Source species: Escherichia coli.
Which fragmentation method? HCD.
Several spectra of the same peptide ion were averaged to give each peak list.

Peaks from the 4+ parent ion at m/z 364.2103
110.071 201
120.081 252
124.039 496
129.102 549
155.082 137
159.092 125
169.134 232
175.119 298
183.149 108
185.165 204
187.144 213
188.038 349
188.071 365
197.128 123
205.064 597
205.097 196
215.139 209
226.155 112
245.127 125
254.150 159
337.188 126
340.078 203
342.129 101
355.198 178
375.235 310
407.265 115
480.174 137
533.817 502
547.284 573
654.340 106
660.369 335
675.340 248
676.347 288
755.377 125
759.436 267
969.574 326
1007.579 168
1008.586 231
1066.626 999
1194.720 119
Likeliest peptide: C[+57.0215]VKPPIVIGDISR
How sure: high
Runners-up: none close
Modified residues: carbamidomethylation on C1 | Formula: C64H112N18O18S | Theoretical neutral mass: 1452.8123 Da | From protein: 5-methyltetrahydropteroyltriglutamate--homocysteine methyltransferase (metE, P25665)
Assigned peaks:
* 175.119 = y(1)
* 375.235 = y(3)
* 547.284 = y(5)
* 660.369 = y(6)
* 759.436 = y(7)
* 969.574 = y(9)
* 1066.626 = y(10)
* 533.817 = y(10)^2
* 1194.720 = y(11)
* 245.127 = y(2)-17
* 407.265 = int(PPIV)